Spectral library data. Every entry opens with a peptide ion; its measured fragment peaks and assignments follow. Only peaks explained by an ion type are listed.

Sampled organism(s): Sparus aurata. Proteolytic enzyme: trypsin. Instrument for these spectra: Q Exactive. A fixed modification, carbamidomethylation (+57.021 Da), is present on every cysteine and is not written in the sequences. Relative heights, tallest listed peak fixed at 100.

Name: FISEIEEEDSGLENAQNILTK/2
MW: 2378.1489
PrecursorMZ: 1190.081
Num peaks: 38
189.086 13 int(SE-CO)
215.138 20 int(LT)
217.082 61 int(SE)
233.164 87 a2
243.133 13 int(EI)
248.160 36 y2
259.092 23 int(EE)
261.159 100 b2
312.154 33 int(ISE-H2O)
330.165 70 int(ISE)
348.191 38 b3
361.243 97 y3
372.176 14 int(EIE)
427.228 15 int(AQNI)
449.240 23 a4
459.224 60 b4-H2O
474.328 18 y4
477.234 90 b4
562.326 15 a5
572.306 17 b5-H2O
588.371 38 y5
590.317 22 b5
716.427 22 y6
719.359 24 b6
787.465 42 y7
884.487 16 y8-NH3
901.509 46 y8
1030.553 74 y9
1143.634 17 y10
1144.636 19 y10 13C
1200.650 54 y11
1287.693 63 y12
1402.714 68 y13
1514.737 20 y14-NH3
1531.760 64 y14
1643.777 28 y15-NH3
1660.799 73 y15
1789.843 61 y16
Estimated confidence: 0.99

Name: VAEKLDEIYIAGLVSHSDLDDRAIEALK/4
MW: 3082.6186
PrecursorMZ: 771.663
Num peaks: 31
213.158 26 int(LV)
215.137 54 int(EI-CO)
225.096 13 int(SH)
229.117 16 int(LD)
242.148 28 int(IAG)
243.132 29 int(EI)
260.195 12 y2
270.179 14 int(GLV)
300.153 13 b3
331.232 15 y3
358.157 17 int(LDE)
458.263 54 y8^2
531.276 14 b9^2
541.332 13 b5
673.346 13 y12^2
741.875 24 y13^2
785.394 100 b7
800.495 11 y7
834.925 53 y15^2
891.465 23 y16^2
898.481 84 b8
915.525 15 y8
919.977 78 y17^2
955.499 92 y18^2
1012.038 30 y19^2
1061.544 79 b9
1093.577 15 y20^2
1143.628 13 y10
1302.688 14 b12
1345.690 21 y12
1569.779 13 y14
Estimated confidence: 0.99

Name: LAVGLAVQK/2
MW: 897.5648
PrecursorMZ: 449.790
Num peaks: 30
72.081 30 imm(V)
84.045 5 imm(Q-NH3)
84.081 11 imm(K-NH3)
86.097 100 imm(L/I)
101.071 2 imm(Q)
129.102 11 y1-H2O
130.086 6 y1-NH3
143.117 4 int(AV-CO)
147.112 10 y1
157.097 1 int(VG)
157.133 31 a2
171.112 4 int(AV)
185.128 24 b2
200.138 2 int(VQ-CO)
228.133 4 int(VQ)
242.149 4 int(GLA)
257.160 3 y2-H2O
258.144 5 y2-NH3
270.180 1 int(VGL)
275.170 6 y2
299.170 3 int(AVQ)
313.222 2 a4
341.217 5 b4
374.238 4 y3
412.254 2 int(LAVQ)
445.275 4 y4
558.360 2 y5
615.380 12 y6
714.450 7 y7
785.483 3 y8
Estimated confidence: 0.99

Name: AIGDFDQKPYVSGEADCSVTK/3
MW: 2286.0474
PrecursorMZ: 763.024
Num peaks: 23
157.133 100 a2
159.075 9 int(GE-CO)
185.127 27 b2
187.070 13 int(GE)
201.122 14 int(VT)
216.097 9 int(DQ-CO)
242.148 12 b3
244.092 15 int(DQ)
248.159 16 y2
261.122 8 int(PY)
263.101 14 int(DF)
347.227 8 y3
435.150 9 int(GDFD)
504.244 13 b5
594.290 14 y5
709.316 9 y6
780.350 15 y7
965.943 8 y17^2
966.413 22 y9
1051.969 29 y19^2
1053.449 49 y10
1152.511 11 y11
1412.629 49 y13
Estimated confidence: 0.99

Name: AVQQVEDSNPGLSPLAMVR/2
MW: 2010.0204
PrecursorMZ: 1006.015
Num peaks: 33
143.117 13 a2
171.112 11 b2
175.118 17 y1
200.138 3 int(VQ-CO)
228.133 7 int(VQ)
229.117 3 int(VE)
257.123 24 int(QQ)
274.186 9 y2
299.170 20 b3
356.191 8 int(VQQ)
405.226 14 y3
410.202 7 b4-NH3
427.228 17 b4
476.264 8 y4
498.301 5 a5
509.269 5 b5-NH3
526.295 12 b5
655.339 4 b6
686.398 30 y6
770.367 4 b7
773.429 35 y7
857.396 5 b8
886.515 5 y8
911.958 4 y17-H2O^2
943.540 7 y9
1040.587 100 y10
1154.630 12 y11
1241.667 19 y12
1356.686 20 y13
1468.707 6 y14-NH3
1485.729 45 y14
1584.795 18 y15
1695.820 6 y16-NH3
Estimated confidence: 0.99